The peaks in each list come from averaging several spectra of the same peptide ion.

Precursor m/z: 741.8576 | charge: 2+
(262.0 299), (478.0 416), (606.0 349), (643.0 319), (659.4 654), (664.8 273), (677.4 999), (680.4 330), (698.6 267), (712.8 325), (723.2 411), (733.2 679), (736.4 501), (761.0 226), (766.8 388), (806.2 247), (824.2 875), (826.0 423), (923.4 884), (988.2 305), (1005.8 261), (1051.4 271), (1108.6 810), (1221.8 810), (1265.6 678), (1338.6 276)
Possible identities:
* TC[Carbamidomethyl]LGQVFAQMEAK, very high
Molecular formula: C63H103N17O20S2
Explained intensity: 65%
Explained peaks: 478.0: y4; 606.0: y5; 677.4: y6; 824.2: y7; 923.4: y8; 1051.4: y9; 1108.6: y10; 1221.8: y11; 262.0: b2; 659.4: b6; 806.2: b7; 1265.6: b11; 733.2: p-H2O^2+

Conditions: The sample was obtained from Danio rerio. Fragmentation mode: CID. Fragment m/z values are accurate only to about 0.5.